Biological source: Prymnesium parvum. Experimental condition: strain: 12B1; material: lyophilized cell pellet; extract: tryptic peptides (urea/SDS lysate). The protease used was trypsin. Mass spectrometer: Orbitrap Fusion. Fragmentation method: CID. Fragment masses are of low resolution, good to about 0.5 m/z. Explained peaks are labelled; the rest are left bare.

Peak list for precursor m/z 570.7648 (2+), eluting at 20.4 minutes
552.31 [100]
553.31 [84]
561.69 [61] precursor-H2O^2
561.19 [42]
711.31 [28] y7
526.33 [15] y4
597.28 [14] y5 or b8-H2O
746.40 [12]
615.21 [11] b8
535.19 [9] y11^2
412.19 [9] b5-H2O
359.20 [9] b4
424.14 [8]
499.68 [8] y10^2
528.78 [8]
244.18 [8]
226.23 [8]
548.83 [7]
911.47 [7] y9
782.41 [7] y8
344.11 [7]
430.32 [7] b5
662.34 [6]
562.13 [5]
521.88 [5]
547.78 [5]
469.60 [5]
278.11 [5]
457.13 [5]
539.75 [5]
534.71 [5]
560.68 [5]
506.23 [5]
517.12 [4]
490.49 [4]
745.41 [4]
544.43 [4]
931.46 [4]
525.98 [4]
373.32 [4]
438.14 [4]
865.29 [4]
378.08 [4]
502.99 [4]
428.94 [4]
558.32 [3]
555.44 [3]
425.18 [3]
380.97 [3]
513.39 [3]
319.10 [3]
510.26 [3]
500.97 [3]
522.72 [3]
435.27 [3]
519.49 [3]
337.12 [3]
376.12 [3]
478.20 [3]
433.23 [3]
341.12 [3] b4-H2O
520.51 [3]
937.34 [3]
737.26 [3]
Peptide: AASEAGGATSYR
Probability correct: 0.99
Modifications: none
Monoisotopic mass: 1139.5207 Da
Precursor mass error: -5.0 ppm
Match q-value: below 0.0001
Organism: Prymnesium parvum
Observed mass: 1139.515 Da
Order taken from the database: G6-A8, T9-R12